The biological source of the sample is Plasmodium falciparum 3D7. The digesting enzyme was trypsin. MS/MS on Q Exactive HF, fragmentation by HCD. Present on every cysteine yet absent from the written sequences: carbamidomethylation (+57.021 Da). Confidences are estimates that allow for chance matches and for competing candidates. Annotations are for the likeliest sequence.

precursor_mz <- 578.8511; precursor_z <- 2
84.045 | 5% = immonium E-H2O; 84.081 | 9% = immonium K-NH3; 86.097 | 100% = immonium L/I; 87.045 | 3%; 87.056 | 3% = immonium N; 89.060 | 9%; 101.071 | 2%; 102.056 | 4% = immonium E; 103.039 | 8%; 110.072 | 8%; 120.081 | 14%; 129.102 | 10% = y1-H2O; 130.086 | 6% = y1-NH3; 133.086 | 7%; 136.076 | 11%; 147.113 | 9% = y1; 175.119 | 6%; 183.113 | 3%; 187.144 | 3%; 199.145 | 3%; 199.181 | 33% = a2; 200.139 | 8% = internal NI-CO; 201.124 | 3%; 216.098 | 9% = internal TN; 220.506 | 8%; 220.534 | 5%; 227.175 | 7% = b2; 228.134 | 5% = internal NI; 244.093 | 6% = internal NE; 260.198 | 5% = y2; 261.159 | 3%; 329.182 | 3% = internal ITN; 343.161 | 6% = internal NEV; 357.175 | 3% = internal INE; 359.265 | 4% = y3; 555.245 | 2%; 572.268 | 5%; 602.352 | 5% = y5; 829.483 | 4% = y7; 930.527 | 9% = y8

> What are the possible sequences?
IITNINEVLK (confidence 0.99)

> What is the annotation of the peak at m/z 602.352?
It is y5 at m/z 602.352: the last 5 residues (NEVLK), charge 1+.

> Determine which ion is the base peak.
mz=86.097; ion=immonium L/I; description=the immonium ion of leucine or isoleucine

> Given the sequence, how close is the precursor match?
The theoretical m/z is 578.8504, which gives an error of +1.1 ppm.

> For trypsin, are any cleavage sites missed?
Zero missed sites.